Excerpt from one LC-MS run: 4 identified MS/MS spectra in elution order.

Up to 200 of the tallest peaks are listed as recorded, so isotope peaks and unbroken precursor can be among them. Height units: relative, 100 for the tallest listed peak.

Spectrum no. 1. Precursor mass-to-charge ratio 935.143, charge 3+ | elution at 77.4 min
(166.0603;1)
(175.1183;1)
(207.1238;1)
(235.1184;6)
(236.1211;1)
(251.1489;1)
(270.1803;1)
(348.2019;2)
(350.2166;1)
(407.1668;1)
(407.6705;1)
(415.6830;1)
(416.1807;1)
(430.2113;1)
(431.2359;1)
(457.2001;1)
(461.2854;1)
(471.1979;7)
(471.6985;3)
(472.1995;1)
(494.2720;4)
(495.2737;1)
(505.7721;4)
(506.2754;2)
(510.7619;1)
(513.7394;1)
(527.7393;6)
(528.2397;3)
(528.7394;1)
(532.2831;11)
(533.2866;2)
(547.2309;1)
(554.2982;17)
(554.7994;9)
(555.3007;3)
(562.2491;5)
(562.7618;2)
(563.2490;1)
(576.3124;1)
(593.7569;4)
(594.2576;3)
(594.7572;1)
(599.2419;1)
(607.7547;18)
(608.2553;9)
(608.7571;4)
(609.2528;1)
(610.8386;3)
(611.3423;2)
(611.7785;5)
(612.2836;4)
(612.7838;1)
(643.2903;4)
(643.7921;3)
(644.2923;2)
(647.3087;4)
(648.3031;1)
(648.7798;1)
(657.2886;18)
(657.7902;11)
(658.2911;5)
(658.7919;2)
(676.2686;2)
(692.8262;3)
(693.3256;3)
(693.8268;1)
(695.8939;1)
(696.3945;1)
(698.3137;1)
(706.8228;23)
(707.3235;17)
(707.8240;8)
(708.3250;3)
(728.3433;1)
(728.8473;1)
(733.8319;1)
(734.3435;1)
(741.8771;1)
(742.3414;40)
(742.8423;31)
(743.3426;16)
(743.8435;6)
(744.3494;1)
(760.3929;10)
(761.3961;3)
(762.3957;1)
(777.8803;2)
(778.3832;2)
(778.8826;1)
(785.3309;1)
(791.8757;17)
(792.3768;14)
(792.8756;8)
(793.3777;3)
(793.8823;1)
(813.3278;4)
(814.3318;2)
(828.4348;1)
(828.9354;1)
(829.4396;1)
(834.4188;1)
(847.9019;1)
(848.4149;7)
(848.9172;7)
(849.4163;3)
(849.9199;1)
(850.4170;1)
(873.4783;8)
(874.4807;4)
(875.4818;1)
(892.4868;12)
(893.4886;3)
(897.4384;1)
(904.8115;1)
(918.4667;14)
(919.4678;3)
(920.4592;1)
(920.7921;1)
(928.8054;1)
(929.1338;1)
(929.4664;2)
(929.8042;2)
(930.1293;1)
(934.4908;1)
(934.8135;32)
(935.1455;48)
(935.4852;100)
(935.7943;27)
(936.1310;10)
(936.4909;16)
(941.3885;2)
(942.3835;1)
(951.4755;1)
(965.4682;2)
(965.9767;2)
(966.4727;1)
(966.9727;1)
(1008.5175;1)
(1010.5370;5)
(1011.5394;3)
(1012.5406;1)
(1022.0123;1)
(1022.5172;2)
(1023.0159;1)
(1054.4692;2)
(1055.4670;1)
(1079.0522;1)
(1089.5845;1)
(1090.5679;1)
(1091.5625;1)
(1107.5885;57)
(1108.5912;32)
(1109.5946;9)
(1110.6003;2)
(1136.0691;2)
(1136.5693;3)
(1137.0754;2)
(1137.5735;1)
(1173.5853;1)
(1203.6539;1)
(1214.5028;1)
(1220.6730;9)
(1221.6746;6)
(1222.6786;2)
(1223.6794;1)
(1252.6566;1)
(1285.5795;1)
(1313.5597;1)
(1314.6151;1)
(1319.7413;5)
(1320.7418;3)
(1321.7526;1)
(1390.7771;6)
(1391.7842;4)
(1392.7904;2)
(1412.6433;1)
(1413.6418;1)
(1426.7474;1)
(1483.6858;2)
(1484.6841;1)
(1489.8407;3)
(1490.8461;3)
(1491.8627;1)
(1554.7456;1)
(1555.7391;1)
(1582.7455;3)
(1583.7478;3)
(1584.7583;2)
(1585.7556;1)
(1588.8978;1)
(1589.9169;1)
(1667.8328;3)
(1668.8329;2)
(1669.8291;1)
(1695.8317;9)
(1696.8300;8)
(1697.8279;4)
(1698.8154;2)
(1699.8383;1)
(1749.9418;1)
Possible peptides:
* RTC[+57.0215]EEHQLC[+57.0215]VVAVLPHILDTGAAGR with an M+1 precursor	0.90
Molecular formula: C118H196N38O37S2
Order not fixed by the main ion series: R1-E4, G21-G24
What each peak is: y1 at 175.1183, internal PH-28 at 207.1238, internal PH at 235.1184, internal PH+i at 236.1211, internal HI at 251.1489, internal VVA at 270.1803, internal LPH at 348.2019, b6(2+) at 407.1668, b6(2+)+i at 407.6705, internal C[+57.0215]VVA at 430.2113, y5 at 431.2359, internal LPHI at 461.2854, b7(2+) at 471.1979, b7(2+)+i at 471.6985, b7(2+)+2i at 472.1995, y10(2+) at 505.7721, y10(2+)+i at 506.2754, b8(2+) at 527.7393, b8(2+)+i at 528.2397, b8(2+)+2i at 528.7394, y6 at 532.2831, y6+i at 533.2866, b4 at 547.2309, y11(2+) at 554.2982, y11(2+)+i at 554.7994, y11(2+)+2i at 555.3007, internal PHILD at 576.3124, b9-17(2+) at 599.2419, b9(2+) at 607.7547, b9(2+)+i at 608.2553, b9(2+)+2i at 608.7571, y12(2+) at 610.8386, y12(2+)+i at 611.3423, y7 at 647.3087, b10-17(2+) at 648.7798, b10(2+) at 657.2886, b10(2+)+i at 657.7902, b10(2+)+2i at 658.2911, b10(2+)+3i at 658.7919, b5 at 676.2686, y14(2+) at 695.8939, y14(2+)+i at 696.3945, b11-17(2+) at 698.3137, b11(2+) at 706.8228, b11(2+)+i at 707.3235, b11(2+)+2i at 707.8240, b11(2+)+3i at 708.3250, b12-17(2+) at 733.8319, b12(2+) at 742.3414, b12(2+)+i at 742.8423, b12(2+)+2i at 743.3426, b12(2+)+3i at 743.8435, y8 at 760.3929, y8+i at 761.3961, y8+2i at 762.3957, a6 at 785.3309, b13(2+) at 791.8757, b13(2+)+i at 792.3768, b13(2+)+2i at 792.8756, b13(2+)+3i at 793.3777, b6 at 813.3278, b6+i at 814.3318, b14(2+) at 848.4149, b14(2+)+i at 848.9172, b14(2+)+2i at 849.4163, b14(2+)+3i at 849.9199, y9 at 873.4783, y9+i at 874.4807, y9+2i at 875.4818, prec-18(3+) at 928.8054, prec-18(3+)+i at 929.1338, prec-18(3+)+2i at 929.4664, prec-18(3+)+3i at 929.8042, prec(3+) at 934.8135, prec(3+)+i at 935.1455, prec(3+)+2i at 935.4852, b7 at 941.3885, b7+i at 942.3835, b16(2+) at 965.4682, b16(2+)+i at 965.9767, b16(2+)+2i at 966.4727, b16(2+)+3i at 966.9727, y10 at 1010.5370, y10+i at 1011.5394, y10+2i at 1012.5406, b17(2+) at 1022.0123, b17(2+)+i at 1022.5172, b17(2+)+2i at 1023.0159, b8 at 1054.4692, b8+i at 1055.4670, y11-18 at 1089.5845, y11-17 at 1090.5679, y11-17+i at 1091.5625, y11 at 1107.5885, y11+i at 1108.5912, y11+2i at 1109.5946, y11+3i at 1110.6003, b19(2+) at 1136.0691, b19(2+)+i at 1136.5693, b19(2+)+2i at 1137.0754, b19(2+)+3i at 1137.5735, y12-17 at 1203.6539, b9 at 1214.5028, y12 at 1220.6730, y12+i at 1221.6746, y12+2i at 1222.6786, y12+3i at 1223.6794, a10 at 1285.5795, b10 at 1313.5597, y13 at 1319.7413, y13+i at 1320.7418, y13+2i at 1321.7526, y14 at 1390.7771, y14+i at 1391.7842, y14+2i at 1392.7904, b11 at 1412.6433, b11+i at 1413.6418, b12 at 1483.6858, b12+i at 1484.6841, y15 at 1489.8407, y15+i at 1490.8461, a13 at 1554.7456, a13+i at 1555.7391, b13 at 1582.7455, b13+i at 1583.7478, b13+2i at 1584.7583, b13+3i at 1585.7556, a14 at 1667.8328, a14+i at 1668.8329, a14+2i at 1669.8291, b14 at 1695.8317, b14+i at 1696.8300, b14+2i at 1697.8279

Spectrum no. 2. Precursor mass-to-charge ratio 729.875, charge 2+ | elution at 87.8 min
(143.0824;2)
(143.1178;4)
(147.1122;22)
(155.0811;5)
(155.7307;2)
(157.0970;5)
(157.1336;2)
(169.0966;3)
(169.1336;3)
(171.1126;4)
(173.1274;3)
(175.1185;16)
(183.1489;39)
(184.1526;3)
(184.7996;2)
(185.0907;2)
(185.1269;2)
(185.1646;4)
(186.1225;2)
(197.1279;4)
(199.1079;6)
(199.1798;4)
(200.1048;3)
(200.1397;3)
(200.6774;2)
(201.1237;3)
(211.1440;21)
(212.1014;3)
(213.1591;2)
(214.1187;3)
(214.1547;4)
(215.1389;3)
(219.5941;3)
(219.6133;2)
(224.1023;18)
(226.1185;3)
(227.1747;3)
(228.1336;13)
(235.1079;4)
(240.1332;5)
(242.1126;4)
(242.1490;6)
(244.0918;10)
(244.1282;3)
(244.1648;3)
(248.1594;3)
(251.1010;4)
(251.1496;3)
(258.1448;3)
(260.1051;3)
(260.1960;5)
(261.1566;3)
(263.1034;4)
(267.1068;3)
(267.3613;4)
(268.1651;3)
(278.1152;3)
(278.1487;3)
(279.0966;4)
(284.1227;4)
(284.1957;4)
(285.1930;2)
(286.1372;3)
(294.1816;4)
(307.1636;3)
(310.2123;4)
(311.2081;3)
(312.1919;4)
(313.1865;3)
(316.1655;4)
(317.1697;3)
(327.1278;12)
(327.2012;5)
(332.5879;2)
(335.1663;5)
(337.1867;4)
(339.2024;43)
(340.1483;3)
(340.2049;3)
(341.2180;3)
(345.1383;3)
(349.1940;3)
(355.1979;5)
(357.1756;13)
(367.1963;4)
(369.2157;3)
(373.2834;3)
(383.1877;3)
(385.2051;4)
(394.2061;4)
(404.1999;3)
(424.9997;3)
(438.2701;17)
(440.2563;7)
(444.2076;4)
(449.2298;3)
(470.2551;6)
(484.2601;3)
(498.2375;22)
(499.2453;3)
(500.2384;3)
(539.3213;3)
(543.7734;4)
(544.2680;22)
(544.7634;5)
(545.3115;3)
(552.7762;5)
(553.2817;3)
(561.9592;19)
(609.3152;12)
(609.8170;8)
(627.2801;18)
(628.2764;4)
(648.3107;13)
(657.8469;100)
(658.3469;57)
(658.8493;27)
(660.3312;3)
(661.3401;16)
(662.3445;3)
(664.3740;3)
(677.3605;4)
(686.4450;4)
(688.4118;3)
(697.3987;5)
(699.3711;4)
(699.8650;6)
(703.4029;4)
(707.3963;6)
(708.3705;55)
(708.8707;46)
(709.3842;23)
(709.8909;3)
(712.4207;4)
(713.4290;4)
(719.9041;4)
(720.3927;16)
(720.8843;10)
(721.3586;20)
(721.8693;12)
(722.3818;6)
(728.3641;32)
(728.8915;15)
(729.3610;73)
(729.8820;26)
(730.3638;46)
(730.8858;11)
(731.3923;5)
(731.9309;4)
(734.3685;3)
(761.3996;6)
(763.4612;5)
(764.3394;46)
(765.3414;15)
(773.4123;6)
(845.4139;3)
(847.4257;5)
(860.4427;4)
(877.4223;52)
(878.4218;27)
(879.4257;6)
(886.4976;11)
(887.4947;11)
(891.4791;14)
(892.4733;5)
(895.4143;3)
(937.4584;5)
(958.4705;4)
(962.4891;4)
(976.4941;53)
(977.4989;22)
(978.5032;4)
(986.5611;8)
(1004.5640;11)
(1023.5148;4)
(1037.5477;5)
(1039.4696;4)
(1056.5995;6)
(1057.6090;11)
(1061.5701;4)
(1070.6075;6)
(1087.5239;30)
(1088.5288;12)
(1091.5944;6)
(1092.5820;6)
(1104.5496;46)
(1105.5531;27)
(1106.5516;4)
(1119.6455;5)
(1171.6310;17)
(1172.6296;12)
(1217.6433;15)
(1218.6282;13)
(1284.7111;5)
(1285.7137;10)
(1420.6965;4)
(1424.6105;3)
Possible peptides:
* [+43.0058]-TPIQVLHEYGMK	0.99
Molecular formula: C65H103N17O19S
Order not fixed by the main ion series: Y9-G10
What each peak is: y1 at 147.1122, internal PI-28 at 183.1489, internal PI-28+i at 184.1526, internal VL-28 at 185.1646, internal QV-28 at 200.1397, internal PI at 211.1440, internal VL at 213.1591, a2 at 214.1187, internal IQ-28 at 214.1547, b2-18 at 224.1023, internal QV at 228.1336, b2 at 242.1126, internal IQ at 242.1490, internal LH at 251.1496, internal HE at 267.1068, y2 at 278.1487, a3 at 327.2012, b3-18 at 337.1867, internal PIQ at 339.2024, internal PIQ+i at 340.2049, internal IQV at 341.2180, b3 at 355.1979, internal PIQV at 438.2701, y4 at 498.2375, y4+i at 499.2453, y9-18(2+) at 543.7734, y9-17(2+) at 544.2680, y9(2+) at 552.7762, y9(2+)+i at 553.2817, y10(2+) at 609.3152, y10(2+)+i at 609.8170, y5 at 627.2801, b11-17(2+) at 648.3107, y11(2+) at 657.8469, y11(2+)+i at 658.3469, y11(2+)+2i at 658.8493, internal PIQVLH at 688.4118, prec-17(2+) at 721.3586, y6 at 764.3394, y6+i at 765.3414, y7 at 877.4223, y7+i at 878.4218, y7+2i at 879.4257, y8-18 at 958.4705, y8 at 976.4941, y8+i at 977.4989, y8+2i at 978.5032, y9-17 at 1087.5239, y9-17+i at 1088.5288, y9 at 1104.5496, y9+i at 1105.5531, y9+2i at 1106.5516, y10 at 1217.6433

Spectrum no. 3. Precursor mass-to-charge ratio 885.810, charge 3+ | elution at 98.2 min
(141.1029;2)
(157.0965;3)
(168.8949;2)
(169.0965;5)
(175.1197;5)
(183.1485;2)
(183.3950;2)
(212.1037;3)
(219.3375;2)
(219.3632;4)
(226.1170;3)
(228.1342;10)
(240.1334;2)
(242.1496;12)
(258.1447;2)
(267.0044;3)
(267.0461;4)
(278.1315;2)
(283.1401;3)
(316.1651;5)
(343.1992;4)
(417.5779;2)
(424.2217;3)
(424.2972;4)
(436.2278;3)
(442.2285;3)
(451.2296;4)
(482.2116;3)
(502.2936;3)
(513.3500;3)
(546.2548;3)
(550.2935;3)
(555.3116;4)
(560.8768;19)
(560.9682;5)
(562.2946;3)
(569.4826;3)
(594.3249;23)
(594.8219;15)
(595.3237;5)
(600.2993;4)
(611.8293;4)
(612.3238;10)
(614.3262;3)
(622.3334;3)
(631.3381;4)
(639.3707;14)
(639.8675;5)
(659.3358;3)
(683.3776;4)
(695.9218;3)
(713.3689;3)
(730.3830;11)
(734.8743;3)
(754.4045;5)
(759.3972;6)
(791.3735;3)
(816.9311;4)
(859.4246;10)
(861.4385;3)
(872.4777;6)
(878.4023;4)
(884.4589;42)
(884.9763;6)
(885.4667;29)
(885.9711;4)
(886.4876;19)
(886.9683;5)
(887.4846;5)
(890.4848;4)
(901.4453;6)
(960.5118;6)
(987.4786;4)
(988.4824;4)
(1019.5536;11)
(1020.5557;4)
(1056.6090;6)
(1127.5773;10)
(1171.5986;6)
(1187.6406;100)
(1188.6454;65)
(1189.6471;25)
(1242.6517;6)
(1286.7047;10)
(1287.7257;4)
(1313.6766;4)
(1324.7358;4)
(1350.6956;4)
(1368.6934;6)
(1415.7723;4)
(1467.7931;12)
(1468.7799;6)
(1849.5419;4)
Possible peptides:
* LQTQEKPNTTVQVPAFLQELVDR with an M+1 precursor	0.90
Molecular formula: C117H192N32O38
Order not fixed by the main ion series: L1-Q2, Q4-E5, K6-Q12, P14-A15, L20-D22
What each peak is: internal PA-28 at 141.1029, internal PA at 169.0965, y1 at 175.1197, internal PN at 212.1037, internal VQ at 228.1342, internal EK-18 at 240.1334, b2 at 242.1496, internal EK at 258.1447, internal PAF at 316.1651, b3 at 343.1992, y4 at 502.2936, b10-18(2+) at 562.2946, y10(2+) at 594.3249, y10(2+)+i at 594.8219, y10(2+)+2i at 595.3237, b5 at 600.2993, b11-18(2+) at 611.8293, b11-17(2+) at 612.3238, y5-17 at 614.3262, y5 at 631.3381, y6 at 759.3972, y7 at 872.4777, y8 at 1019.5536, y8+i at 1020.5557, y10 at 1187.6406, y10+i at 1188.6454, y10+2i at 1189.6471, y11 at 1286.7047, b12-18 at 1350.6956, b12 at 1368.6934, b13 at 1467.7931

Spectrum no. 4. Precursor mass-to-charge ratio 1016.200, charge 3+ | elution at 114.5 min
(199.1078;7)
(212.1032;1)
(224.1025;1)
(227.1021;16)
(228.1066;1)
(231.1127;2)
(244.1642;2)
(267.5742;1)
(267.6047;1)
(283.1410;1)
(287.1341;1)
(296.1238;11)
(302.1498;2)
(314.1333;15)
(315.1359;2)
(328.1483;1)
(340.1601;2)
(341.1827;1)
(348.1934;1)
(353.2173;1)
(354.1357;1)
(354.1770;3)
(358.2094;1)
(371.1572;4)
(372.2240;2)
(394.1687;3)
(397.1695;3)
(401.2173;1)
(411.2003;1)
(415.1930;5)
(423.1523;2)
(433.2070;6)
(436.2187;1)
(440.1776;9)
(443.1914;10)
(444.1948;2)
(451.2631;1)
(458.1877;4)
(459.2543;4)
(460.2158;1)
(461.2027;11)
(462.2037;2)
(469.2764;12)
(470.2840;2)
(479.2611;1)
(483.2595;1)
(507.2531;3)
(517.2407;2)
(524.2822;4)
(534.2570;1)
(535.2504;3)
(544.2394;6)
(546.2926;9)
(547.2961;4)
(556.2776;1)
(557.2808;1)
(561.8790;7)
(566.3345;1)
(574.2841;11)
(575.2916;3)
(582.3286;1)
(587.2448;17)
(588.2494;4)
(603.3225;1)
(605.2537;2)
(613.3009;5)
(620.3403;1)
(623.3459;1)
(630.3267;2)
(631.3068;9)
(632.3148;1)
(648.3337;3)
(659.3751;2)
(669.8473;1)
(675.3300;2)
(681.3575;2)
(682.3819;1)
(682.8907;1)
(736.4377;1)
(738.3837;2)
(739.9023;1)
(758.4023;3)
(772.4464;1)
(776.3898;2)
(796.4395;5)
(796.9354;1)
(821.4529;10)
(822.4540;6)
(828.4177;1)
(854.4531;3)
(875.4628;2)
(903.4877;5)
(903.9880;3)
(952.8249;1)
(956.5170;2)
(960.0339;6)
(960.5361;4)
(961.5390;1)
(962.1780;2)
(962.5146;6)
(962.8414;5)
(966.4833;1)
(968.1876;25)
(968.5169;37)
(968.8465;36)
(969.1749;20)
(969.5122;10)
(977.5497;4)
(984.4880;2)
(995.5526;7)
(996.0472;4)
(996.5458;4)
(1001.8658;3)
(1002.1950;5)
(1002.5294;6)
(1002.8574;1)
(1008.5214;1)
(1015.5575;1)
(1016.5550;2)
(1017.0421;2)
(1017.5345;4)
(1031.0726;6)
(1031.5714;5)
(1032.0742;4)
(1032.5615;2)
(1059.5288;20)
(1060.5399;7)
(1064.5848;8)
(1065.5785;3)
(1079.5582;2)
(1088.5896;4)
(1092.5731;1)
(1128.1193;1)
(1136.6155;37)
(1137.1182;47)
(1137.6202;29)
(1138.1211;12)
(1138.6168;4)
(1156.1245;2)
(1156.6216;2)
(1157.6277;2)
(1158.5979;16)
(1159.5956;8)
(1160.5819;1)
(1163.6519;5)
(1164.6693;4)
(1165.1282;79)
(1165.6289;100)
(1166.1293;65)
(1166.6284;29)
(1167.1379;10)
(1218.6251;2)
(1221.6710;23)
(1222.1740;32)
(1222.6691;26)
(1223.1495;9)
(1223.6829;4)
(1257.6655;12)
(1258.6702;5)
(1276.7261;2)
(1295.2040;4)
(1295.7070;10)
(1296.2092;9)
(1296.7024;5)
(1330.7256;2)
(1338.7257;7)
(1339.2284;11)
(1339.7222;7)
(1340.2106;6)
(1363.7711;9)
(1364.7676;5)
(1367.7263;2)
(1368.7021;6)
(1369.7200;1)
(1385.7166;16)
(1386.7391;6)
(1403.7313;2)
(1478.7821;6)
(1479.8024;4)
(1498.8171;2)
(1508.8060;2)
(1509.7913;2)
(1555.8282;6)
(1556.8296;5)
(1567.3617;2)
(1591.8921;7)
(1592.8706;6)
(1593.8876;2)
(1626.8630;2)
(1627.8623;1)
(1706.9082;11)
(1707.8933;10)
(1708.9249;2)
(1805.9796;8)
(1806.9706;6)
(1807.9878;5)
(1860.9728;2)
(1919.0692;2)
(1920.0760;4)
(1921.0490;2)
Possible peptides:
* [+43.0058]-TPESFLGPNAALVDLDSLVSRPGPTPPGAK	0.99
Molecular formula: C135H216N36O44
Order not fixed by the main ion series: P2-E3, P8-N9, P22-T25, P27-K30
What each peak is: internal PT at 199.1078, internal PN at 212.1032, b2-18 at 224.1025, internal PE at 227.1021, internal PE+i at 228.1066, internal PNA at 283.1410, internal PES-18 at 296.1238, internal PES at 314.1333, internal PES+i at 315.1359, internal GPNA at 340.1601, internal SFL at 348.1934, internal PNAA at 354.1770, b3 at 371.1572, y4 at 372.2240, b4-18 at 440.1776, b4 at 458.1877, internal PESF at 461.2027, internal PESF+i at 462.2037, y5 at 469.2764, y5+i at 470.2840, y11-17(2+) at 524.2822, internal PESFL at 574.2841, internal PESFL+i at 575.2916, y12(2+) at 582.3286, b5-18 at 587.2448, b5-18+i at 588.2494, b5 at 605.2537, internal PESFLG at 631.3068, internal PESFLG+i at 632.3148, y14(2+) at 682.3819, y15(2+) at 739.9023, y16(2+) at 796.4395, y16(2+)+i at 796.9354, y9 at 821.4529, y9+i at 822.4540, y18(2+) at 903.4877, y18(2+)+i at 903.9880, y19(2+) at 960.0339, y19(2+)+i at 960.5361, y29(3+) at 968.1876, y29(3+)+i at 968.5169, y29(3+)+2i at 968.8465, y29(3+)+3i at 969.1749, y10 at 977.5497, y20(2+) at 995.5526, y20(2+)+i at 996.0472, y20(2+)+2i at 996.5458, y21(2+) at 1031.0726, y21(2+)+i at 1031.5714, y21(2+)+2i at 1032.0742, y11 at 1064.5848, y23-17(2+) at 1128.1193, y23(2+) at 1136.6155, y23(2+)+i at 1137.1182, y23(2+)+2i at 1137.6202, y23(2+)+3i at 1138.1211, y24-18(2+) at 1156.1245, y24-18(2+)+i at 1156.6216, y12 at 1163.6519, y24(2+) at 1165.1282, y24(2+)+i at 1165.6289, y24(2+)+2i at 1166.1293, y24(2+)+3i at 1166.6284, y25(2+) at 1221.6710, y25(2+)+i at 1222.1740, y25(2+)+2i at 1222.6691, y13 at 1276.7261, y26(2+) at 1295.2040, y26(2+)+i at 1295.7070, y26(2+)+2i at 1296.2092, y26(2+)+3i at 1296.7024, y27(2+) at 1338.7257, y27(2+)+i at 1339.2284, y27(2+)+2i at 1339.7222, y14 at 1363.7711, y14+i at 1364.7676, y15 at 1478.7821, y16 at 1591.8921, y17 at 1706.9082, y18 at 1805.9796, y18+i at 1806.9706, y18+2i at 1807.9878, y19 at 1919.0692, y19+i at 1920.0760

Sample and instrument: The biological source of the sample is Homo sapiens. Sample details: strain: NB4; material: cells; medium: RPMI-1640; method: label-free nanoLC-MS/MS, Q Exactive, Top10 HCD. Peptides were generated by digestion with trypsin. Note that fragmentation was by HCD.